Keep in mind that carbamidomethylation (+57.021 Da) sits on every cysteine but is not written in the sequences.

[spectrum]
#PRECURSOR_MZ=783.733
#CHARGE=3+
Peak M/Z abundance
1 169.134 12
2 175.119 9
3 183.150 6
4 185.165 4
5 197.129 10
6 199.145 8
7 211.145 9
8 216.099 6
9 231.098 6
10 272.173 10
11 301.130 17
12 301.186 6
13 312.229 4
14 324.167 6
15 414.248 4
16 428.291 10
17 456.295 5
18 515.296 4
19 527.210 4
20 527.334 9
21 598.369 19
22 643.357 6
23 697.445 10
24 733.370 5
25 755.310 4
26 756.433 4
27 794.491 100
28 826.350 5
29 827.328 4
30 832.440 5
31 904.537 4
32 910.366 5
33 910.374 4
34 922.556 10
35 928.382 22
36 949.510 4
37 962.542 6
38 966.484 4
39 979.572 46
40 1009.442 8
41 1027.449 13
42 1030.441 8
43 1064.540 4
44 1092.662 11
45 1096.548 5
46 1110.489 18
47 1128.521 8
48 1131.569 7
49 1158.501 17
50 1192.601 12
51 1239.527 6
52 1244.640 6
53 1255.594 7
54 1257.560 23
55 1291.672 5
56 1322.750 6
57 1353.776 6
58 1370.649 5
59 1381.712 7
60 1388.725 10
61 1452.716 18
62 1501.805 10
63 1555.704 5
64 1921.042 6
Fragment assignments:
794.491	y8
979.572	y10
1257.560	b12
928.382	b9
598.369	y6
1110.489	b11-H2O
301.130	b2
1027.449	b10
169.134	internal-PV-CO
1092.662	y11
697.445	y7
922.556	y9
272.173	y2
197.129	internal-PV
211.145	internal-LP
175.119	y1
527.334	y5
1009.442	b10-H2O
1322.750	y13
962.542	y10-NH3
1239.527	b12-H2O
231.098	internal-TE
183.150	internal-LP-CO
910.366	b9-H2O
456.295	y4
1555.704	b15
827.328	b8
527.210	internal-PADGAD
Top candidate: YHPADGADTVTEIGQPVAAALPR (secure, 99%)
PTMs: none | Elemental formula: C103H161N29O34 | Calculated monoisotopic mass: 2348.1761 Da | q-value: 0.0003 | Source protein: L-arabinolactonase (araB1, A0ABY3ZAB3) | Position in protein: 39-61 | Species: Streptomyces rimosus

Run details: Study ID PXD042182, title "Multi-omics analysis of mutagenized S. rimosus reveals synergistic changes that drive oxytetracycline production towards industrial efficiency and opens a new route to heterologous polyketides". Species sampled: Streptomyces rimosus subsp. rimosus. Sample details: material: cells. For digestion, trypsin was used. Acquisition instrument: Q Exactive HF. Peaks come from MaxQuant's processed lists, in which most multiply charged fragments are given as 1+.